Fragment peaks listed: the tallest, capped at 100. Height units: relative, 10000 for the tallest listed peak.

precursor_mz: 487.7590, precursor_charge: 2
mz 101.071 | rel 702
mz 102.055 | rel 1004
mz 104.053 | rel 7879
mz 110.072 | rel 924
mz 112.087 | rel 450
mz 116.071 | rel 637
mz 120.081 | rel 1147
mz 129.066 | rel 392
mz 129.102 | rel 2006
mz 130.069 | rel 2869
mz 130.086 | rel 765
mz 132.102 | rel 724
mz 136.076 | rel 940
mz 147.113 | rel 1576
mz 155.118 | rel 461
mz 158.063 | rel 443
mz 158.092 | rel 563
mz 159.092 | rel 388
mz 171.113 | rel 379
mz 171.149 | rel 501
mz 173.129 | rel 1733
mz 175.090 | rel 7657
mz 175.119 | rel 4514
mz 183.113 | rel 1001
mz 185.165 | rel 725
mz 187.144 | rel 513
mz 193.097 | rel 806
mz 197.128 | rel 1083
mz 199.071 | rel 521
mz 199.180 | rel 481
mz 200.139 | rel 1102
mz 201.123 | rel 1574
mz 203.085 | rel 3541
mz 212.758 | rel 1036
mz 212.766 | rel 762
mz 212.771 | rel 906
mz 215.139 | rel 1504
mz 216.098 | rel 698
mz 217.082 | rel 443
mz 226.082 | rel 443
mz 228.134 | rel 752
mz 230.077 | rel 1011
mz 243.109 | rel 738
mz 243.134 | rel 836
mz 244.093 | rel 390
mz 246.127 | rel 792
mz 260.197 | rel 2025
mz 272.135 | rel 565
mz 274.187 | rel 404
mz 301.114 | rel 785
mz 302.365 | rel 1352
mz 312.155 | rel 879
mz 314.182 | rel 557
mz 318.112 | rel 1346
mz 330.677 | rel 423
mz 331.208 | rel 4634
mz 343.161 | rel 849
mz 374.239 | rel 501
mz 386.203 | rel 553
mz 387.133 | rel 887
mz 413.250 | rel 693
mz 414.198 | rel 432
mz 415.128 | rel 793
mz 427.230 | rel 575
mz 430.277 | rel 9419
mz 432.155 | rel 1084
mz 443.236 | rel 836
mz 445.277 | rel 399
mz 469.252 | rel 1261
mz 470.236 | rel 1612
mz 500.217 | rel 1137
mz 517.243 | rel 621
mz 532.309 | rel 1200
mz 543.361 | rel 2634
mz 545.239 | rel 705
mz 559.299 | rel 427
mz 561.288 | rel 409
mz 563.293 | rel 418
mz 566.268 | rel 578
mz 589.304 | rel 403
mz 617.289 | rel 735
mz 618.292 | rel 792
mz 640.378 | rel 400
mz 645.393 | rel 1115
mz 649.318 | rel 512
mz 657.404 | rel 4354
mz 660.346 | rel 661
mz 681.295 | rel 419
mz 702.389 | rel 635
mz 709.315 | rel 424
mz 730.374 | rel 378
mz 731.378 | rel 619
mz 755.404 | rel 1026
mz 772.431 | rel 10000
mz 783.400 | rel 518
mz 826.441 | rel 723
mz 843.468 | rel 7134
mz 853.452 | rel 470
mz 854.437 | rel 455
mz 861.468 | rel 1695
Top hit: MADNIVGVR [confident]
Modified residues: none; Elemental formula: C40H71N13O13S; Calculated mass: 973.5015 Da; Mass error: +2.0 ppm; Backbone bonds with an ion: 8 of 8; Neutral mass: 973.503 Da
Fragment assignments: 772.431 y7; 430.277 y4; 104.053 M immonium; 175.090 a2; 843.468 y8; 331.208 y3; 175.119 y1; 657.404 y6; 203.085 b2; 543.361 y5; 318.112 b3; 200.139 internal-NI-CO; 432.155 b4; 755.404 y7-NH3; 230.077 internal-DN; 343.161 internal-DNI; 415.128 b4-NH3; 301.114 internal-ADN; 228.134 internal-NI; 826.441 y8-NH3; 545.239 b5; 413.250 y4-NH3; 517.243 a5; 158.092 y1-NH3; 314.182 y3-NH3; 112.087 R-NH3 immonium; 414.198 internal-ADNI; 274.187 y2; 640.378 y6-NH3

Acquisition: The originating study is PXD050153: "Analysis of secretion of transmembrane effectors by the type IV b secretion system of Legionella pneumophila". Sample organism: Legionella pneumophila. Sucrose gradient membrane fractionation into 12 fractions, optional 8 M urea extraction, SDS-PAGE, in-gel trypsin/chymotrypsin digestion; Easy-nLC 1200 reversed phase 57 or 87 min gradient, Q Exactive HF data-dependent HCD. Enzyme used for proteolysis: trypsin. Frag. method: HCD.